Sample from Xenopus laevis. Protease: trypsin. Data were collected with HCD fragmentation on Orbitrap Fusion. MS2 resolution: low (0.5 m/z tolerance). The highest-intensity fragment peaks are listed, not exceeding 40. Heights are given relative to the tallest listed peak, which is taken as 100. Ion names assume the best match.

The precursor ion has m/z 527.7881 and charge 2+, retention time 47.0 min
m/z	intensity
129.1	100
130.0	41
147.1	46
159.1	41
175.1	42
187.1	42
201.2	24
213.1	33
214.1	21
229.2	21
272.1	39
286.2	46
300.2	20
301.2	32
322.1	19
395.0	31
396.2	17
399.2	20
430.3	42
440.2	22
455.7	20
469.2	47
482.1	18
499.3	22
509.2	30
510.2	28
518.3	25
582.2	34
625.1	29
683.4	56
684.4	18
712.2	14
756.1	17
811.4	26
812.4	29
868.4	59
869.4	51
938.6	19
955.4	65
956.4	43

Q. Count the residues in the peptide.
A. Residues: 9.

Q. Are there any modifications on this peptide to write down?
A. No modification to report.

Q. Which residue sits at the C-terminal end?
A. Residue: arginine (R).

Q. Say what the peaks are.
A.
175.1 → y1
322.1 → y2
469.2 → y3
582.2 → y4
683.4 → y5
811.4 → y6
868.4 → y7
955.4 → y8
187.1 → b2
159.1 → a2
684.4 → y5 iso1
956.4 → y8 iso1

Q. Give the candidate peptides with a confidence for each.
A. VSGQTLFFR
Match confidence: 99%

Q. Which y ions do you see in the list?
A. y1, y2, y3, y4, y5, y6, y7 and y8.

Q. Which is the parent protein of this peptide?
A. Putative protein-lysine deacylase ABHD14B (abhd14b.L, Q6PH88), residues 13 to 21.

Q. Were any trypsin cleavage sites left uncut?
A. Count: 0.

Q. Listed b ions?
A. b2.